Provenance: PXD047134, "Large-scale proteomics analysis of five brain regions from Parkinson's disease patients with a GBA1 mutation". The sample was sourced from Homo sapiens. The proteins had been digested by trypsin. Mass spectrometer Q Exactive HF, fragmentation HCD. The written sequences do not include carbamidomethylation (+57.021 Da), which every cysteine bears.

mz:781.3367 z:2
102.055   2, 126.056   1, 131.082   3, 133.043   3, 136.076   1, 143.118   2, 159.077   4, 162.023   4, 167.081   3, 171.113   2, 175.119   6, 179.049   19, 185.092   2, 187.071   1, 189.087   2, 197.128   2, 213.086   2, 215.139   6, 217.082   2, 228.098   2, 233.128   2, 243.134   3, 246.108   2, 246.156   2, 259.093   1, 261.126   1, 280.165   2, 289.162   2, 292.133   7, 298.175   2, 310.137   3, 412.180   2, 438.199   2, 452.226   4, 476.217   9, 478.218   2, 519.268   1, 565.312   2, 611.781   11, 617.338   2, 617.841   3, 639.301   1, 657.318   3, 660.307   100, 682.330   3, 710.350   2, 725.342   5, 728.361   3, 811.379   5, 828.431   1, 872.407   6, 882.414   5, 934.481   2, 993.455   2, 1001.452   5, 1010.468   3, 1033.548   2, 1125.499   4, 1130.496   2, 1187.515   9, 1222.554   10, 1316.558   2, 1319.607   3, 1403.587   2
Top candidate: SASEGEEFCIYNR 0.99
Modified residues: only the fixed ones
Chemical formula: C65H96N18O25S
Bond coverage: 11 of 12
From protein: Synaptogyrin-1 (SYNGR1, O43759)
Residues: 51-63
Protein's organism: Homo sapiens
Cleavage: one end was not made by the enzyme
Order not fixed by the main ion series: S1-A2
Ion assignments: imm(E) 102.055, a(2) 131.082, imm(C(cam)) 133.043, imm(Y) 136.076, b(2) 159.077, y(1) 175.119, b(3)-H2O 228.098, b(3) 246.108, y(2) 289.162, y(3) 452.226, y(4) 565.312, y(5) 725.342, y(6) 872.407, y(7) 1001.452, y(8) 1130.496, y(9) 1187.515, y(10) 1316.558, y(11) 1403.587